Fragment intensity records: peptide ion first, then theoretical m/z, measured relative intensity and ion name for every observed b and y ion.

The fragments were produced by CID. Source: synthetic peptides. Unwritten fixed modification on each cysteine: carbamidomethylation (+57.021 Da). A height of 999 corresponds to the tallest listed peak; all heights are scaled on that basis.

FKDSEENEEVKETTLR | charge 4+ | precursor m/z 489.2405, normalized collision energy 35
175.119	43	y1
195.129	43	y3²⁺
276.171	65	b2
288.203	87	y2
304.140	152	b5²⁺
368.661	326	b6²⁺
374.222	130	y6²⁺
389.251	174	y3
391.198	43	b3
406.882	217	y10³⁺
423.756	565	y7²⁺
425.682	195	b7²⁺
445.874	65	b11³⁺
449.897	87	y11³⁺
478.230	195	b4
521.921	22	y13³⁺
522.570	43	b13³⁺
552.798	543	y9²⁺
554.725	130	b9²⁺
560.264	65	y14³⁺
602.962	109	y15³⁺
604.259	65	b10²⁺
607.272	152	b5
609.820	999	y10²⁺
619.341	87	y5
668.307	65	b11²⁺
674.341	326	y11²⁺
732.828	43	b12²⁺
736.315	87	b6
850.358	43	b7

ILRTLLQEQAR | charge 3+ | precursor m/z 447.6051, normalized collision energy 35
175.119	90	y1
187.611	110	y3²⁺
227.175	110	b2
242.666	40	b4²⁺
246.156	120	y2
252.132	40	y4²⁺
299.208	110	b5²⁺
316.162	190	y5²⁺
355.750	569	b6²⁺
372.704	250	y6²⁺
374.215	330	y3
383.277	90	b3
419.779	809	b7²⁺
429.246	779	y7²⁺
479.769	20	y8²⁺
484.324	320	b4
503.257	999	y4
548.330	470	b9²⁺
557.820	480	y9²⁺
583.848	100	b10²⁺
597.408	509	b5
614.362	529	y10²⁺
631.316	659	y5
710.492	430	b6
744.400	80	y6
838.551	70	b7

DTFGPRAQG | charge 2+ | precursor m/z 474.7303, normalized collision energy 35
204.098	20	y2
217.082	120	b2
264.648	20	y5²⁺
275.135	20	y3
364.150	70	b3
366.693	999	y7²⁺
417.217	30	y8²⁺
421.172	240	b4
437.214	460	b8²⁺
528.289	420	y5
585.310	639	y6
674.326	40	b6
732.379	280	y7
745.363	50	b7

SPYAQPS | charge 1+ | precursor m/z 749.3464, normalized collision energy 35
331.161	20	y3
348.155	40	b3
419.193	70	b4
547.251	999	b5
565.262	20	y5
644.304	20	b6

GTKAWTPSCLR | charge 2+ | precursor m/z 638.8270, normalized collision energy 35
287.171	60	b3
288.203	20	y2
323.171	10	b6²⁺
358.208	250	b4
448.234	10	y3
460.226	10	y7²⁺
495.229	10	b9²⁺
535.266	20	y4
544.288	300	b5
551.771	30	b10²⁺
559.792	390	y9²⁺
610.316	210	y10²⁺
632.318	699	y5
645.336	100	b6
733.366	739	y6
742.388	10	b7
919.445	999	y7
989.451	10	b9
990.483	599	y8
1102.535	40	b10
1118.578	20	y9

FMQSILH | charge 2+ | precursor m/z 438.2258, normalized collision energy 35
156.077	40	y1
269.161	50	y2
279.116	380	b2
299.171	50	y5²⁺
364.692	70	y6²⁺
382.245	40	y3
407.175	140	b3
469.277	340	y4
494.207	20	b4
597.336	999	y5
607.291	10	b5
720.375	10	b6
728.376	80	y6